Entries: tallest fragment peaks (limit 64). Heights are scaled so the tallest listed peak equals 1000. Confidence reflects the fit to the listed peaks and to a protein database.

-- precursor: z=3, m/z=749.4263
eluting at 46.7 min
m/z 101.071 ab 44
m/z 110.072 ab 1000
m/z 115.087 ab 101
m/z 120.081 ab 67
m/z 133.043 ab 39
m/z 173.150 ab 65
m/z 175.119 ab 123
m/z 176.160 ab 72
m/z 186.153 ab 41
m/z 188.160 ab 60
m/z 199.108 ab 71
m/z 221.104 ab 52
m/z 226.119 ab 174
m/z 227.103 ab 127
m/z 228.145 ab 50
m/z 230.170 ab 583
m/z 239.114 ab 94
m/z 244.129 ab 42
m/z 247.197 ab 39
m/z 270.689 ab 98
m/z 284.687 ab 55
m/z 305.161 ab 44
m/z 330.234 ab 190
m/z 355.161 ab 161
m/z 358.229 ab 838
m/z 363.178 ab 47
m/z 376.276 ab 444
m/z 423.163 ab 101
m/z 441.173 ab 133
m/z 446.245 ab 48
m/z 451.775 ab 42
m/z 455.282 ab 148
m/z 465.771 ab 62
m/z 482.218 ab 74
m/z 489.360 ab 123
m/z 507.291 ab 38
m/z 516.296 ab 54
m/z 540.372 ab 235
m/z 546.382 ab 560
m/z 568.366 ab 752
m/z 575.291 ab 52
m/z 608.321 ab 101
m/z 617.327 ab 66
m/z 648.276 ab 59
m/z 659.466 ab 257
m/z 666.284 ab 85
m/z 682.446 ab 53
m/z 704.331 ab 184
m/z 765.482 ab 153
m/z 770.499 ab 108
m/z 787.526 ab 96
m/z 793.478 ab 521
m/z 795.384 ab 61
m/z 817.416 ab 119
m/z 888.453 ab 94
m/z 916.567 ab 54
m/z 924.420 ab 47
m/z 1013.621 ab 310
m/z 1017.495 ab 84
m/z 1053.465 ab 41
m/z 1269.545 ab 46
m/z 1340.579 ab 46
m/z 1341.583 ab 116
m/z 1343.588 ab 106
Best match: [+229.1629]-QPLPQHTSDPEQLGLK[+229.1629] 0.99
Mods: a TMT 6/10/11-plex tag on the N-terminus and a TMT 6/10/11-plex tag on K16; Molecular formula: C94[13C]8H166N24[15N]2O30; Calculated mass: 2245.2472 Da; Precursor error: +4.4 ppm; Explained intensity: 77%; Bonds covered: 13 of 15; Species: Mus musculus; Order not fixed by the main ion series: P4-Q5, S8-D9
Explained peaks:
immonium Q 101.071
immonium H 110.072
internal-PE-CO 199.108
internal-HT-H2O 221.104
internal-PQ 226.119
internal-PE 227.103
tag ion 230.170
internal-HT 239.114
y4 2+ 330.234
internal-PEQ 355.161
b1 358.229
internal-PQH 363.178
y1 376.276
internal-HTSD 441.173
b2 455.282
b6 2+ 465.771
y2 489.360
b7-H2O 2+ 507.291
b7 2+ 516.296
a3 540.372
y3 546.382
b3 568.366
b9-H2O 2+ 608.321
b9 2+ 617.327
y4 659.466
internal-PQHTSD 666.284
a5 765.482
y5-NH3 770.499
y5 787.526
b5 793.478
y6 916.567
y7 1013.621
Probably mixed in: [+229.1629]-SEEELAEC[+57.0215]FR, 2+, precursor 749.86. Ions: y1 175.119, b2 446.245, y3 482.218, b3 575.291, b4 704.331, y6 795.384, b5 817.416, b6 888.453, y7 924.420, b7 1017.495, y8 1053.465

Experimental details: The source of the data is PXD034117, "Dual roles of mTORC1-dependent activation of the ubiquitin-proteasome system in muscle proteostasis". The sample material stems from Mus musculus. Sample details: material: skeletal muscle. Proteolysis: trypsin. For these measurements the instrument was Q Exactive HF.